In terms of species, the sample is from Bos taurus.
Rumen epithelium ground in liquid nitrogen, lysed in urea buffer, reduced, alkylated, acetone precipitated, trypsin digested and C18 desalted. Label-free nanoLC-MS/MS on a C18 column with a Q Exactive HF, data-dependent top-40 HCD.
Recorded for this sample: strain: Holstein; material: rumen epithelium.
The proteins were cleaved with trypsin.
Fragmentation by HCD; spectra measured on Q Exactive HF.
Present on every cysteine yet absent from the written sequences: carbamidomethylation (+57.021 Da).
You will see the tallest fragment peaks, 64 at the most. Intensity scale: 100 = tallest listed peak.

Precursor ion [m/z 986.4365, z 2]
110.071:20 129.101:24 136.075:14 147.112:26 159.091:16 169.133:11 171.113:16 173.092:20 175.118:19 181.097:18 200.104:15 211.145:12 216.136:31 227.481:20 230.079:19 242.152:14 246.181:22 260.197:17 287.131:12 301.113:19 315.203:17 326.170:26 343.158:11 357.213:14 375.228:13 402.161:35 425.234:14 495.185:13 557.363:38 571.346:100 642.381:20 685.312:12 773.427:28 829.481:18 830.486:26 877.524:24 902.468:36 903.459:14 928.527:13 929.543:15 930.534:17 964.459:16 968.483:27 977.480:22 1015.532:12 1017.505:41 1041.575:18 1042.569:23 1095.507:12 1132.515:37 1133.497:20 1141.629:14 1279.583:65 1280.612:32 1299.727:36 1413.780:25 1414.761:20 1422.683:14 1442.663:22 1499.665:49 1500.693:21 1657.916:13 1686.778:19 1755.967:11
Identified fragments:
y1 +K	147.11
y2 +V	246.18
y3 +E	375.23
y5 +PV	571.35
y6 +A	642.38
y7 +M	773.43
y8 +E	902.47
y9 +N(+0.98)	1017.51
y10 +D	1132.52
y11 +F	1279.58
y12 +Y	1442.66
y13 +G	1499.67
b2 +TA	173.09
b3 +N	287.13
b4 +D	402.16
y1-H2O	129.10
y3-H2O	357.21
internal-AND	301.11
internal-PVE	326.17
imm(Y)	136.08
Leading candidate: TANDAGYFDN(+0.98)EMAPVEVK [almost certain]
Mods: deamidation on N10; Molecular formula: C85H126N20O32S; Theoretical neutral mass: 1970.8568 Da; Error: +0.8 ppm; Share of listed intensity explained: 43%; Cleavages seen: 15 of 17; Observed mass: 1970.858 Da; Order taken from the database: T1-A2, P14-V15